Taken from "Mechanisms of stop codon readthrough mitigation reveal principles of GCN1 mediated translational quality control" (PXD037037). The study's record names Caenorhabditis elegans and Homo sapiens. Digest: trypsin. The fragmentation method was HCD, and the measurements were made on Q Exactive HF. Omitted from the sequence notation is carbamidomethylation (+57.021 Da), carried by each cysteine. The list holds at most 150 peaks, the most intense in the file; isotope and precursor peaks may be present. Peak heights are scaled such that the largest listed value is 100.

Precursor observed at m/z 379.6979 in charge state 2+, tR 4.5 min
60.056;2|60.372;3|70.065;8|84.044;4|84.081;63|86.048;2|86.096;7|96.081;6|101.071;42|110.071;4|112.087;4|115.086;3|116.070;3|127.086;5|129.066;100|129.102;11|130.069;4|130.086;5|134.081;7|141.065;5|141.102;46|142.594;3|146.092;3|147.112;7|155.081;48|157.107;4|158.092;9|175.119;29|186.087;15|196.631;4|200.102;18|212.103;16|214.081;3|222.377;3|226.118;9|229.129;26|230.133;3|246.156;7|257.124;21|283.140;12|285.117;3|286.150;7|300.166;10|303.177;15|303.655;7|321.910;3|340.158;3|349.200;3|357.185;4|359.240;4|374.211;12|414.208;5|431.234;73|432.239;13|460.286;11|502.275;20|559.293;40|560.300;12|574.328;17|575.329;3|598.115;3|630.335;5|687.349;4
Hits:
1. AGAGAGAGAR | 0.99
Modified residues: none
Molecular formula: C29H51N13O11
Error: -2.4 ppm
Matched intensity: 58%
Cleavages seen: 9 of 9
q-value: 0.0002
Measured neutral mass: 757.381 Da
Ion assignments:
m/z 175.119: y1
m/z 246.156: y2
m/z 303.177: y3
m/z 374.211: y4
m/z 431.234: y5
m/z 502.275: y6
m/z 559.293: y7
m/z 630.335: y8
m/z 687.349: y9
m/z 129.066: b2
m/z 200.102: b3
m/z 257.124: b4
m/z 157.107: y1-H2O
m/z 158.092: y1-NH3
m/z 229.129: y2-NH3
m/z 286.150: y3-NH3
m/z 357.185: y4-NH3
m/z 414.208: y5-NH3
m/z 101.071: a2
m/z 186.087: GAG internal
m/z 112.087: R-NH3 immonium
m/z 130.069: b2 M+1
m/z 230.133: y2-NH3 M+1
m/z 432.239: y5 M+1
m/z 560.300: y7 M+1